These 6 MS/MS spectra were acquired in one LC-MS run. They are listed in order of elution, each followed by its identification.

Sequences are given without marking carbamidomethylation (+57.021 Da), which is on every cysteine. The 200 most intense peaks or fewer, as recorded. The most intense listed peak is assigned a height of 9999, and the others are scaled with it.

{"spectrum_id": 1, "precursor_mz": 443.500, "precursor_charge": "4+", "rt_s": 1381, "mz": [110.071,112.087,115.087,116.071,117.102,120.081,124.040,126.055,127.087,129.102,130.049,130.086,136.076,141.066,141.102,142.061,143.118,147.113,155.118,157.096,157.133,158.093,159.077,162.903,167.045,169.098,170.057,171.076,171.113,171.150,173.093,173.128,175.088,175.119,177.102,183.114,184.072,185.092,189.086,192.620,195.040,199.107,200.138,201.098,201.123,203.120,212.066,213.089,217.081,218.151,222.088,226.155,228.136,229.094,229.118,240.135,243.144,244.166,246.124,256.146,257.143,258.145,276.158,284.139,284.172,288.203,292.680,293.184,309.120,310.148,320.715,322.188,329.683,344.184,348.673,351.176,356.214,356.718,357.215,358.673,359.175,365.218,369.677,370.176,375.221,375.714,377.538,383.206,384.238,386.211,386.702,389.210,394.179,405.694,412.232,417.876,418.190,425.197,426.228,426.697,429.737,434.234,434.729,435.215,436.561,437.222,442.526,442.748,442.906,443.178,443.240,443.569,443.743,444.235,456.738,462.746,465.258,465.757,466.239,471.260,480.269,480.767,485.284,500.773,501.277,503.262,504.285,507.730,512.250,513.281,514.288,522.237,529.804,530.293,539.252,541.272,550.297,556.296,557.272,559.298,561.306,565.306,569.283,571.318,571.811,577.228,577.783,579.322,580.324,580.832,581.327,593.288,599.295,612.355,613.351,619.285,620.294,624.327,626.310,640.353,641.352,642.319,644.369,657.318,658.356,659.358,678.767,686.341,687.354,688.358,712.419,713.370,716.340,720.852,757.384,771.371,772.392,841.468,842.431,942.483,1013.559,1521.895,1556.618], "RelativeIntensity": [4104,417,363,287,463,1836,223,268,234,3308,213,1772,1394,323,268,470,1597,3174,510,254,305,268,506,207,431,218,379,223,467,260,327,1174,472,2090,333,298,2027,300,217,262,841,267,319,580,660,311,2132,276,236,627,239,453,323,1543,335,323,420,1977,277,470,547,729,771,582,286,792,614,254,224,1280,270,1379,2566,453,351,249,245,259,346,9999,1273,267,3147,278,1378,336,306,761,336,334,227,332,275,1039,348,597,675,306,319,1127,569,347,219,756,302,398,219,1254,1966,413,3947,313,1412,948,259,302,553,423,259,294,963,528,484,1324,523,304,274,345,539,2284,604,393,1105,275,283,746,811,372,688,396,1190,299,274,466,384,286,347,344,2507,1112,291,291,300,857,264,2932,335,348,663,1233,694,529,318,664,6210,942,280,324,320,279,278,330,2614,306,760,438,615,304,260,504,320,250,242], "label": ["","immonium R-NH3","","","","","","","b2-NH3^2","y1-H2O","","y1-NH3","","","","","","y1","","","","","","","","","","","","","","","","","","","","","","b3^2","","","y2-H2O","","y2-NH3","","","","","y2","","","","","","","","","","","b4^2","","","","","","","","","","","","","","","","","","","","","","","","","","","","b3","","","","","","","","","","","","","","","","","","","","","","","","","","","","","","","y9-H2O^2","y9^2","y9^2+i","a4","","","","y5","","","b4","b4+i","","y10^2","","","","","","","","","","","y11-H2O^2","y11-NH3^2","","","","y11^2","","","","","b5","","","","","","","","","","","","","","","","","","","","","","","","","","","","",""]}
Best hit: LRNEVTVLRGENATAK (confidence 0.90)

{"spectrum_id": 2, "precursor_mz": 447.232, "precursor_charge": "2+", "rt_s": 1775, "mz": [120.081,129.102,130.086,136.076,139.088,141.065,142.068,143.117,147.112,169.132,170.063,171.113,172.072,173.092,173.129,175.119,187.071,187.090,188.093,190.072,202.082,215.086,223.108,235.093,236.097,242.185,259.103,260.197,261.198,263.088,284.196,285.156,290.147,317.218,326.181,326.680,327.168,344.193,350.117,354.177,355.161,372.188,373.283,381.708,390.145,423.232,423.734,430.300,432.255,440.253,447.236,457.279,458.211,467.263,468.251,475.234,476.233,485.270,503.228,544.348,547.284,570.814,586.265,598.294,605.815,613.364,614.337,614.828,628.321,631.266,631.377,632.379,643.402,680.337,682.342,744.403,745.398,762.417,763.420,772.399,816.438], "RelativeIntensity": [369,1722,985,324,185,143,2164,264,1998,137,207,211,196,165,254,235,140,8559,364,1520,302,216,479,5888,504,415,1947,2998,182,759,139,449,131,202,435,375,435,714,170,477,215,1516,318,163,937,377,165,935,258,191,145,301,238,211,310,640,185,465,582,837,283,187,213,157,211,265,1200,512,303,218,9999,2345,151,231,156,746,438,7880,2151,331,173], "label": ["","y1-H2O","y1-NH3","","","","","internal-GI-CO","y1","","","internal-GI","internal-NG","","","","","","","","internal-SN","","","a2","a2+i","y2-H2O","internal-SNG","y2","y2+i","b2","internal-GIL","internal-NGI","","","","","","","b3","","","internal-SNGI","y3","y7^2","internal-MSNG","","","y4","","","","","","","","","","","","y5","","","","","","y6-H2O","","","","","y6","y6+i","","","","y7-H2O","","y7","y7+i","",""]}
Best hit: MMSNGILK (confidence 0.99)

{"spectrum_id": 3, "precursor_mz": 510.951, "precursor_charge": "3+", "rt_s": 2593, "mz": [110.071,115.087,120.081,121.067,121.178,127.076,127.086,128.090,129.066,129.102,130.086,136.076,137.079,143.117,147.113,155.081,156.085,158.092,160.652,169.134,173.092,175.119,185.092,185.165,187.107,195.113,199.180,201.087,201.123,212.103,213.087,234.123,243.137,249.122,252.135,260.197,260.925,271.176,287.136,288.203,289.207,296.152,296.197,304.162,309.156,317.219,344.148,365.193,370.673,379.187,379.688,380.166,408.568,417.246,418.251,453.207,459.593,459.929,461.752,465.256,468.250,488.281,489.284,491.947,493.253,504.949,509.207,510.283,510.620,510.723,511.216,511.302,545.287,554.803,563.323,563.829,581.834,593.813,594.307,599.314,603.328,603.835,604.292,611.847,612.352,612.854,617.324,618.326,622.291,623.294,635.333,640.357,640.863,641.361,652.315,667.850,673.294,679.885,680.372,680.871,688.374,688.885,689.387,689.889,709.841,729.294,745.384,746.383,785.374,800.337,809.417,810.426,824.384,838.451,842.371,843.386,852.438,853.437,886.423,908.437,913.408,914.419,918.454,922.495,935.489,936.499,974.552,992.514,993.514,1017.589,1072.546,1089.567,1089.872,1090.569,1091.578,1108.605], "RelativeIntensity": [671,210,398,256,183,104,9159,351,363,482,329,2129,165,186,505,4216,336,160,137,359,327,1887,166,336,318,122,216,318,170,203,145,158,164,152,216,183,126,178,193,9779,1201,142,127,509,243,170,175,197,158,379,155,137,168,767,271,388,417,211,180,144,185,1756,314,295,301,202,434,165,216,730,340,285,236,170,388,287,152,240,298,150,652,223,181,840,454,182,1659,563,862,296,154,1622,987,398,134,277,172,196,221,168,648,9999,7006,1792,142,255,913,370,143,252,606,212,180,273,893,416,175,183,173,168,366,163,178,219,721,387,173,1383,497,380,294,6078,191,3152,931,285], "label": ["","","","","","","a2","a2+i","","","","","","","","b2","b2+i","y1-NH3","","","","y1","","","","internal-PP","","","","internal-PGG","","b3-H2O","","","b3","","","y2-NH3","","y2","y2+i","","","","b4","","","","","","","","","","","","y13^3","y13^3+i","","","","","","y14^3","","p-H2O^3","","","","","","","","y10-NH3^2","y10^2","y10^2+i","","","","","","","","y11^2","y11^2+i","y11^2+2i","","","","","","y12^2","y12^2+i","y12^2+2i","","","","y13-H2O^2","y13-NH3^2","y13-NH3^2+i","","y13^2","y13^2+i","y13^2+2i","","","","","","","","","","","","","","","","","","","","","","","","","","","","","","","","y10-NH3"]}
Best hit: GPPGPPGGLRIEDIR (confidence 0.90)

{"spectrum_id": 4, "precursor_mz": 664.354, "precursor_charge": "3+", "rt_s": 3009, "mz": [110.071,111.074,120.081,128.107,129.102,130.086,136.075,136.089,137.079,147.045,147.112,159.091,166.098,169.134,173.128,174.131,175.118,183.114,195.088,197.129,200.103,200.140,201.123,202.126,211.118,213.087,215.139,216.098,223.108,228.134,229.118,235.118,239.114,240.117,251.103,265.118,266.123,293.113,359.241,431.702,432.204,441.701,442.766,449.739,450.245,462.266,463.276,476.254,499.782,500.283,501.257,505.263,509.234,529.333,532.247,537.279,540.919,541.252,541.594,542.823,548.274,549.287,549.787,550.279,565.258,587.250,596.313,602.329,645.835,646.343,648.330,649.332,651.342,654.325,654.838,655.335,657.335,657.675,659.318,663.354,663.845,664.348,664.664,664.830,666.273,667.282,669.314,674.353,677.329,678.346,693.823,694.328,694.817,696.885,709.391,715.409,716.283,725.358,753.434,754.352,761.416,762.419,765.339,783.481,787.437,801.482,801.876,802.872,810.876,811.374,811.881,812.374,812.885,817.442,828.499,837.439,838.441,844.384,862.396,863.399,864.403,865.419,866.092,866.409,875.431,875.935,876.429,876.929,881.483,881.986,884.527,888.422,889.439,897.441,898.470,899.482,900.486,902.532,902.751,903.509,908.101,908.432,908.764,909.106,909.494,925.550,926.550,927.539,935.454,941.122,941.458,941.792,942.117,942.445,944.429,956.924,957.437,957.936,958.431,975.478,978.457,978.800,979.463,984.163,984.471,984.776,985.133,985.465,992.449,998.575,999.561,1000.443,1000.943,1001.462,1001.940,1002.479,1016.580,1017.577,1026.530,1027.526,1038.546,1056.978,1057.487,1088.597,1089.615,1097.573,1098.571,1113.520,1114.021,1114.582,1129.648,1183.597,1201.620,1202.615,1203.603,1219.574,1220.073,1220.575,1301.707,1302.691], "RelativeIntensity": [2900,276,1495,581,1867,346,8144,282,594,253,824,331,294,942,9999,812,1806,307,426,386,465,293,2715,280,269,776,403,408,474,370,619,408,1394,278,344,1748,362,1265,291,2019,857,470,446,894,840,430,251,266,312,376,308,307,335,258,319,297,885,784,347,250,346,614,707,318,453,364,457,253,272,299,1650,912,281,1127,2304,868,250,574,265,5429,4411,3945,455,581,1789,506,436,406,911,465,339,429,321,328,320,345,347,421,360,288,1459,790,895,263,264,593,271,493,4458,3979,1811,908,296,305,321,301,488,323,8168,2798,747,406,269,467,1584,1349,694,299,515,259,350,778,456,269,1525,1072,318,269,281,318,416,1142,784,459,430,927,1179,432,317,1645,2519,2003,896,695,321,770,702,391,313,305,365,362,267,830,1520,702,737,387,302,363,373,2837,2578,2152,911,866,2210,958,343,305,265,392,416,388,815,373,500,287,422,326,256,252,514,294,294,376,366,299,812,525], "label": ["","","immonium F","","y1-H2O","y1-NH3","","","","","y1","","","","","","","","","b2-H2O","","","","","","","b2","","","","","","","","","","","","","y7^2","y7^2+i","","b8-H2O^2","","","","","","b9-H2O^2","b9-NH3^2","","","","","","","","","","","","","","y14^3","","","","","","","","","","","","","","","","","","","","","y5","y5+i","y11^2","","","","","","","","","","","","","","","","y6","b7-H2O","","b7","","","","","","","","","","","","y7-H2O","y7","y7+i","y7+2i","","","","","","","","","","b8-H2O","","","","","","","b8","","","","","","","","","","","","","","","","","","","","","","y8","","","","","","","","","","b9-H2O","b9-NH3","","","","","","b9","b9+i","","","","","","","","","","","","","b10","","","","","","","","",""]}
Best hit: LTKPTLFTNIPVTCEEK (confidence 0.99)

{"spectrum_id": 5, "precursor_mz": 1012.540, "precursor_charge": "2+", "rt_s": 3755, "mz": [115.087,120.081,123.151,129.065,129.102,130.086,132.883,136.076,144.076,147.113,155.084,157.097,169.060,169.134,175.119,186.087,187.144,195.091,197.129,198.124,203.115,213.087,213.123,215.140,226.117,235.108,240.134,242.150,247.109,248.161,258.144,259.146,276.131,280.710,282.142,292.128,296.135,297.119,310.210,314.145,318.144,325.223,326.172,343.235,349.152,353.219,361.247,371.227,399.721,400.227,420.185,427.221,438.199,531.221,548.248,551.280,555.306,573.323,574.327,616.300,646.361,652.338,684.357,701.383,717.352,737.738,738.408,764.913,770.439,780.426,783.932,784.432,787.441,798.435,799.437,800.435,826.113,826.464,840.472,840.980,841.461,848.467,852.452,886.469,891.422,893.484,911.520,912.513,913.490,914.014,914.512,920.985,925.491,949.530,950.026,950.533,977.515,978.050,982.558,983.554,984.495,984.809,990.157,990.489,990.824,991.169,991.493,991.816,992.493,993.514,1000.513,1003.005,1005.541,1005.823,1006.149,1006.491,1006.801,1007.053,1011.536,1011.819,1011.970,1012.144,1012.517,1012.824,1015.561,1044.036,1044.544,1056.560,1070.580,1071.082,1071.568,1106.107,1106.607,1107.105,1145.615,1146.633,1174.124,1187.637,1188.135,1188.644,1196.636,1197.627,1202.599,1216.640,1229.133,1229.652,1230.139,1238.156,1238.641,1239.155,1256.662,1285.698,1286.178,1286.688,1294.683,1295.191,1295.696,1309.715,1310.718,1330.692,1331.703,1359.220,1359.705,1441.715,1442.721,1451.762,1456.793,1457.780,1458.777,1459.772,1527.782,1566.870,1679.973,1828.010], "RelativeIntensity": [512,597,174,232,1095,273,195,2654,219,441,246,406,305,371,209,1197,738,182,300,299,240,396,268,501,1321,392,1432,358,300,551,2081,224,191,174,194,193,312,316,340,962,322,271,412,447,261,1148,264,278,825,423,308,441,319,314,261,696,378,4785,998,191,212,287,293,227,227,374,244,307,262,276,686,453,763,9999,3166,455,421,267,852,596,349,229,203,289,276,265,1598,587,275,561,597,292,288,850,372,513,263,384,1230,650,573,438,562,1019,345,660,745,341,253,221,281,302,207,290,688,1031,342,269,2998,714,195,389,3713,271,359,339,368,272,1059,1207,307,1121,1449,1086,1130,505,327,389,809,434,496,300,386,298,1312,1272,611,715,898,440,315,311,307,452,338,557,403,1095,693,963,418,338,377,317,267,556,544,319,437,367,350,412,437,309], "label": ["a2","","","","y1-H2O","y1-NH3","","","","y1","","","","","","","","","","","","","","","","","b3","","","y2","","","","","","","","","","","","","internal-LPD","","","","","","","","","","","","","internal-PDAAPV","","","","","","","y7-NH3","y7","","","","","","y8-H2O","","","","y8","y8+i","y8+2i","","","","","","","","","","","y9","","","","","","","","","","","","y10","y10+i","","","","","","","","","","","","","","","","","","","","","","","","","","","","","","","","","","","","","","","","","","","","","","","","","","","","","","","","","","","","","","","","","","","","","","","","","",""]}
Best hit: AAPQDKTSRSALPDAAPVTK (confidence 0.90)

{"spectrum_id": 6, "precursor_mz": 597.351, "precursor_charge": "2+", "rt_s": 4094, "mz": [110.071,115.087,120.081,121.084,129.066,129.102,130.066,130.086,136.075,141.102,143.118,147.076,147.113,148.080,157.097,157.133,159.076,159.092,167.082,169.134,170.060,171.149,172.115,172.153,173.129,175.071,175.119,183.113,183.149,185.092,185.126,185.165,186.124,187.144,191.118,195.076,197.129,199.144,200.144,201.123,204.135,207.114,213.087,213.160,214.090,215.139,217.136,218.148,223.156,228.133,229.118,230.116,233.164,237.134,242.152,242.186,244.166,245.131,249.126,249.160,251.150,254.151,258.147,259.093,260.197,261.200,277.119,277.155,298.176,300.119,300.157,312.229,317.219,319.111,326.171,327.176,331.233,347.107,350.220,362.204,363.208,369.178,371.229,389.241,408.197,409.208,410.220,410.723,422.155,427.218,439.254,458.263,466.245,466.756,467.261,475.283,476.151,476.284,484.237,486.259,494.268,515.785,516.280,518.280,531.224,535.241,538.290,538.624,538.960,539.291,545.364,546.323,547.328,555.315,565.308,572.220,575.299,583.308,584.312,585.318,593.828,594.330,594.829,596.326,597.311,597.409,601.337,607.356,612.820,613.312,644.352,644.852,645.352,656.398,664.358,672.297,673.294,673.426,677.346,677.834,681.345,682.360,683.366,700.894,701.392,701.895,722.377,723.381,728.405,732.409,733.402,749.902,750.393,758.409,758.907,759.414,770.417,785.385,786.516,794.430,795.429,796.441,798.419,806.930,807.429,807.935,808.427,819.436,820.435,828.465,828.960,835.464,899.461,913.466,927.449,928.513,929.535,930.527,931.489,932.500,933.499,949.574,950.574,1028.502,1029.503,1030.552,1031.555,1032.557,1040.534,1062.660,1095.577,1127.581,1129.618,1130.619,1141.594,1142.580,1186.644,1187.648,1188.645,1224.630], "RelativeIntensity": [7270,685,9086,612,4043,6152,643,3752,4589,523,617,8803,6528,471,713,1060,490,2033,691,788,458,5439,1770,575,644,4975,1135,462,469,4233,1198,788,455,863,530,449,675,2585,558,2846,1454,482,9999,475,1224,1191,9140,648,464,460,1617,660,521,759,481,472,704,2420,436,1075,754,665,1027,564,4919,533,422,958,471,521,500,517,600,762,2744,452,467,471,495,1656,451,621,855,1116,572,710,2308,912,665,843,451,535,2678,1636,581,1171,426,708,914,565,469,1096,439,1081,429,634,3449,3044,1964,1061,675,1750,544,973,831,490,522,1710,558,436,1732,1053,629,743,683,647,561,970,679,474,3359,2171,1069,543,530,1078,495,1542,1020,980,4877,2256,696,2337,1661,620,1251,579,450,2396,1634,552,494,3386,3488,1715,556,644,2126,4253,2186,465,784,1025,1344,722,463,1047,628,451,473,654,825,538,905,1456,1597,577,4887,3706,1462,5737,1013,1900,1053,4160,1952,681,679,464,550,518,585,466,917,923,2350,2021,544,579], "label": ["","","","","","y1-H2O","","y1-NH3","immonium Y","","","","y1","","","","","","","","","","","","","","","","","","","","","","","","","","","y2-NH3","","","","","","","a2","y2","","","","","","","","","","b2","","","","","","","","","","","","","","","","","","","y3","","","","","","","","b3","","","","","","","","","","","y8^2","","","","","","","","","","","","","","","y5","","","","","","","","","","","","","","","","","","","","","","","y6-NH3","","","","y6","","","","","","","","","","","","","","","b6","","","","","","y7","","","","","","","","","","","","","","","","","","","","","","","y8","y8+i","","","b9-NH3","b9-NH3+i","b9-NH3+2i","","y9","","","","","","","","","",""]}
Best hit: MIYLQTLLAK (confidence 0.99)
Likely interfering peptide: SSPDLTGVVHIYEELK (3+, m/z 596.31): 175.071 b2, 260.197 y2, 389.241 y3, 518.280 y4, 681.345 y5, 794.430 y6, 931.489 y7, 1129.618 y9, 1186.644 y10

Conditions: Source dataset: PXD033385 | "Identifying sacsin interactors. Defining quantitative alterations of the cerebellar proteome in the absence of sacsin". Species in the dataset: Homo sapiens and Mus musculus. Sample details: strain: C57BL/6; material: cerebellum; genotype: wild type; extract: whole tissue lysate (8 M urea); method: Orbitrap Exploris 480. The digesting enzyme was trypsin. Fragmentation = HCD.